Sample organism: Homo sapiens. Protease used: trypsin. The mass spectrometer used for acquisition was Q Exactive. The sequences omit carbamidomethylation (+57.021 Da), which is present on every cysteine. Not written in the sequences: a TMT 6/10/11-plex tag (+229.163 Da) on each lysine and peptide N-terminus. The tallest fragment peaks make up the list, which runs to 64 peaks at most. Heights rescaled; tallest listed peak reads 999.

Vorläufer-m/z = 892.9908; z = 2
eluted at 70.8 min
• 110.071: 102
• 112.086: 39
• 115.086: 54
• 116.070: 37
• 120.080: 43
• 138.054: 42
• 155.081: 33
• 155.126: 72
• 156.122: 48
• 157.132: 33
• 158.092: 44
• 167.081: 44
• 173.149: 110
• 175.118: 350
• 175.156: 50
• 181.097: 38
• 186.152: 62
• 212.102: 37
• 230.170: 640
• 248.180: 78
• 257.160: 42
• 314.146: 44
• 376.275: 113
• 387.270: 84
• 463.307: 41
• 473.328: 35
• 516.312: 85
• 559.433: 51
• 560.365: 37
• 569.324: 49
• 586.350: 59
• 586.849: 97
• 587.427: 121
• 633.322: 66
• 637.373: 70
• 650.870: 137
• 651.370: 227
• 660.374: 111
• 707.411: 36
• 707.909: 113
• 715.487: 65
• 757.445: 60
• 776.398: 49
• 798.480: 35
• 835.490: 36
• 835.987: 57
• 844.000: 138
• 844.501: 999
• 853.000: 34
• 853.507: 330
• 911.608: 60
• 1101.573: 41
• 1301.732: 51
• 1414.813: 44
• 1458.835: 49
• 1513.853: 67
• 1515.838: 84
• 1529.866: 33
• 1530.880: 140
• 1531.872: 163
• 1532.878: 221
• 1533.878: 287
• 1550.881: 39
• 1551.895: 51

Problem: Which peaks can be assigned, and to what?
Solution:
175.12: y1+ +R
387.27: y3+ +LV
516.31: y4+ +E
776.40: y6+ +ME
587.43: b1+ +K
715.49: b2+ +Q
158.09: y1-NH3+
257.16: y2-NH3+
911.61: b4-H3PO4+
586.35: b6-H3PO4++
650.87: b7-H3PO4++
707.41: b8-H3PO4++
559.43: a1+
844.00: p-H3PO4++
112.09: immonium R-NH3
230.17: intact tag

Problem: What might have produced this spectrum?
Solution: KQIT(ph)MEELVR [99%]

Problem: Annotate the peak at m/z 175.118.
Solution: m/z 175.118 is labelled y1+, which refers to the last residue (R), charge 1+.

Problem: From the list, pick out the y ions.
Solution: y1, y3, y4 and y6.

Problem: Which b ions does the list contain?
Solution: b1 and b2.

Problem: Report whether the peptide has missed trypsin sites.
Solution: 1, on the C-terminal side of K1.